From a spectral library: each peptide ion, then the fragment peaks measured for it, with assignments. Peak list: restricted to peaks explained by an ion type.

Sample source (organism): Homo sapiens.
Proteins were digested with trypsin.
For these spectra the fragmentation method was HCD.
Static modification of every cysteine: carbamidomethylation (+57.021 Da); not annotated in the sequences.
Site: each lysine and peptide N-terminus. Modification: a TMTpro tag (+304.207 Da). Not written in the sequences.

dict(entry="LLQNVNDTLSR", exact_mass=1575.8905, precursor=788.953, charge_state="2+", mz=[112.087,158.092,175.119,230.077,242.149,245.124,262.151,305.215,356.193,358.208,375.235,390.305,418.300,458.270,476.282,531.384,574.282,591.309,659.442,688.324,705.352,773.484,779.948,780.441,804.418,844.555,872.553,901.435,918.462,986.595,1028.507,1029.494,1046.519,1101.624,1159.602,1202.671], int=[5.4,8.3,32.8,3.3,3.5,12.5,6.1,16.7,5.0,4.4,7.1,20.7,48.7,6.2,100.0,22.1,5.4,9.4,20.1,7.6,10.7,23.2,5.2,8.5,9.1,3.6,12.7,8.5,14.5,3.8,3.8,7.8,16.0,13.5,38.0,3.3], assignment=["immonium R-NH3","y1-NH3","y1","int(ND)","int(LQ)","y2-NH3","y2","tag ion","int(LQN)","y3-NH3","y3","a1","b1","y4-H2O","y4","b2","y5-NH3","y5","b3","y6-NH3","y6","b4","precursor-H2O^2+","precursor-NH3^2+","y7","a5","b5","y8-NH3","y8","b6","y9-H2O","y9-NH3","y9","b7","y10","b8"])
Match confidence: very strong, 99%

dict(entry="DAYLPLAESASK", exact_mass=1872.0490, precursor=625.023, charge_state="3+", mz=[136.075,173.091,183.149,201.086,211.144,282.181,305.215,411.224,420.242,451.320,491.278,538.351,609.389,654.339,696.420,739.430,767.424,807.450,825.463,896.498,977.558], int=[20.7,3.8,21.2,8.9,20.3,12.3,13.1,4.7,17.0,34.3,15.8,40.0,12.8,62.5,16.2,6.3,100.0,3.3,6.8,7.7,4.5], assignment=["immonium Y","int(AE-CO)","int(LP-CO)","int(AE)","int(LP)","int(PLA)","tag ion","int(PLAE)","b1","y1","b2","y2","y3","b3","y4","a4","b4","y5-H2O","y5","y6","b6"])
Match confidence: very strong, 99%

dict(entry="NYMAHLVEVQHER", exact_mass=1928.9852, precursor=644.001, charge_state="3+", mz=[110.071,136.076,175.119,181.108,209.104,223.155,249.098,251.150,267.108,304.161,305.215,419.259,424.194,441.220,461.233,494.234,517.774,552.251,554.327,567.307,569.278,573.805,582.321,631.831,651.323,668.346,685.366,713.362,756.405,779.377,780.363,784.398,797.388,879.431,893.467,896.457,921.459,992.516,1009.541,1146.599,1217.636,1348.676], int=[100.0,5.5,11.2,3.4,2.6,4.4,1.7,3.8,1.9,2.2,2.1,9.8,5.4,3.8,17.0,1.2,5.2,2.1,5.1,1.7,5.1,1.3,25.7,2.9,1.2,13.6,4.7,31.2,5.4,2.0,2.5,58.8,19.1,4.0,1.3,37.0,2.4,2.7,25.2,7.7,5.2,2.3], assignment=["immonium H","immonium Y","y1","int(AH-CO)","int(AH)","int(HL-CO)","int(HE-H2O)","int(HL)","int(HE)","y2","tag ion","b1","y3-NH3","y3","b5^2+","int(EVQH)","b6^2+","y4-NH3","a2","b7^2+","y4","y9^2+","b2","b8^2+","y5-NH3","y5","a3","b3","a4","y6-H2O","y6-NH3","b4","y6","y7-NH3","a5","y7","b5","y8-NH3","y8","y9","y10","y11"])
Match confidence: very strong, 99%

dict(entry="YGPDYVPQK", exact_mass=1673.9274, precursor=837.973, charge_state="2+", mz=[136.075,213.087,270.108,305.215,433.170,440.283,451.320,468.278,525.299,579.379,659.406,676.430,737.378,775.501,872.447,900.441,938.564,971.513,999.509,1150.644,1207.664], int=[4.8,2.1,3.1,13.6,2.5,11.8,23.2,26.6,10.6,3.6,2.6,100.0,39.3,6.0,10.0,39.1,3.8,10.5,32.5,2.1,4.4], assignment=["immonium Y","int(PD)","int(GPD)","tag ion","int(GPDY)","a1","y1","b1","b2","y2","y3-NH3","y3","b4","y4","a5","b5","y5","a6","b6","y7","y8"])
Match confidence: very strong, 99%